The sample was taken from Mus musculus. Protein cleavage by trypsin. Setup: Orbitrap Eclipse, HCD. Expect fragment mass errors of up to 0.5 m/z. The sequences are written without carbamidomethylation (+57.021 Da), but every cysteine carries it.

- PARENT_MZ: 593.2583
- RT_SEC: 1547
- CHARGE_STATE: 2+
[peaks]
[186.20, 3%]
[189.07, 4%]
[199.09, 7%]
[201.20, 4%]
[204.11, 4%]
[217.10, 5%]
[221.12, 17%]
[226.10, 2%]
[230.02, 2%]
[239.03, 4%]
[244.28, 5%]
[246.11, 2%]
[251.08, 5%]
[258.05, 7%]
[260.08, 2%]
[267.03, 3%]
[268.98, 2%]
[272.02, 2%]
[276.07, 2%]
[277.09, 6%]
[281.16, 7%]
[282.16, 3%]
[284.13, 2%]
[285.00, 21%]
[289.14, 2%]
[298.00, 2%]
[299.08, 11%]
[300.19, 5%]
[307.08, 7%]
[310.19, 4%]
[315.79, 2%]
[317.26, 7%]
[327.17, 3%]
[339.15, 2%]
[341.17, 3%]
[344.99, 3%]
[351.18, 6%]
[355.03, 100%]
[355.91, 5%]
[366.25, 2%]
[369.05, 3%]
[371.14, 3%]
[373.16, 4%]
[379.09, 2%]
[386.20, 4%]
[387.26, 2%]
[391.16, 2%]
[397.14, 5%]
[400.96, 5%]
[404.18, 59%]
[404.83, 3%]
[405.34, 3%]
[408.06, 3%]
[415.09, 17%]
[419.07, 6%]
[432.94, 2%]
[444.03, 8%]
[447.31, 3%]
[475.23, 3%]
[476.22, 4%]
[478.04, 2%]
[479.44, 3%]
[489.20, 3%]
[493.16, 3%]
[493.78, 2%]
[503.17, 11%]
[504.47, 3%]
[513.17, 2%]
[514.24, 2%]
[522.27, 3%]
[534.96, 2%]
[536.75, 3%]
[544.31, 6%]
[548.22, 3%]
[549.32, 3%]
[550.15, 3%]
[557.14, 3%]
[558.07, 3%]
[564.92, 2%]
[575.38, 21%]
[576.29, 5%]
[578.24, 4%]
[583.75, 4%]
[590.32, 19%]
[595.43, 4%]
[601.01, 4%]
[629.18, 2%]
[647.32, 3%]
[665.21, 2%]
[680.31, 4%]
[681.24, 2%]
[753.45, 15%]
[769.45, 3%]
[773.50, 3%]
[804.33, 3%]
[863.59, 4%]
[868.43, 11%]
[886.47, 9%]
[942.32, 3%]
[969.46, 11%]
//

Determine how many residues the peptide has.
10 residues in total.

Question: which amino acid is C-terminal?
Lysine, i.e. K.

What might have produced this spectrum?
ESTDYSVPCK
Confidence in the match: 99%

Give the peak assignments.
404.18: y3
590.32: y5
415.09: b4-H2O
753.45: y6
503.17: y4
868.43: y7
969.46: y8
199.09: b2-H2O
307.08: y2
217.10: b2
386.20: y3-H2O
189.07: a2
578.24: b5-H2O
665.21: b6-H2O
289.14: y2-H2O

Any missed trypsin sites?
It has none.

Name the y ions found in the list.
y2, y3, y4, y5, y6, y7 and y8.

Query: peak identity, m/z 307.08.
mz=307.08; ion=y2; description=the last 2 residues (CK), charge 1+